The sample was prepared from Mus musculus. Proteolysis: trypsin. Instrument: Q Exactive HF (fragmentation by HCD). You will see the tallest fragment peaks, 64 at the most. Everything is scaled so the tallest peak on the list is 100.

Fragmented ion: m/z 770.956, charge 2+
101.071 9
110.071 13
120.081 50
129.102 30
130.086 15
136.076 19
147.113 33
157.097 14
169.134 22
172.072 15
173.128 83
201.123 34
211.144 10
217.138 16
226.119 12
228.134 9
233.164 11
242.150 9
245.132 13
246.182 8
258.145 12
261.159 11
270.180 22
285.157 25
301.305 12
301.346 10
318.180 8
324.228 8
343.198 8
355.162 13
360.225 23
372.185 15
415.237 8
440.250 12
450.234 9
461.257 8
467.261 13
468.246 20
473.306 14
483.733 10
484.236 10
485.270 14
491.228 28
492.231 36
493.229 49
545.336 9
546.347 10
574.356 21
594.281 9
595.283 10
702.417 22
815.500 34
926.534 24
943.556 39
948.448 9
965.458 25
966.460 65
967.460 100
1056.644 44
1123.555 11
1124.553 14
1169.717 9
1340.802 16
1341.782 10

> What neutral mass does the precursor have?
M = (m/z − 1.00728) × 2 = 1539.897 Da.

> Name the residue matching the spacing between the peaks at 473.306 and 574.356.
Gap of 101.050 observed, consistent with residue mass 101.048 for threonine (T).

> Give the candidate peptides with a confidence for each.
SIGNLLQLQTLNVK
Reliability: 0.99

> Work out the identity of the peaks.
101.071 immonium Q | 129.102 y1-18 | 130.086 y1-17 | 147.113 y1 | 173.128 a2 | 201.123 b2 | 246.182 y2 | 258.145 b3 | 285.157 internal IGN | 343.198 y3-17 | 355.162 b4-17 | 360.225 y3 | 372.185 b4 | 467.261 b5-18 | 468.246 b5-17 | 473.306 y4 | 485.270 b5 | 574.356 y5 | 702.417 y6 | 815.500 y7 | 926.534 y8-17 | 943.556 y8 | 1056.644 y9 | 1169.717 y10 | 1340.802 y12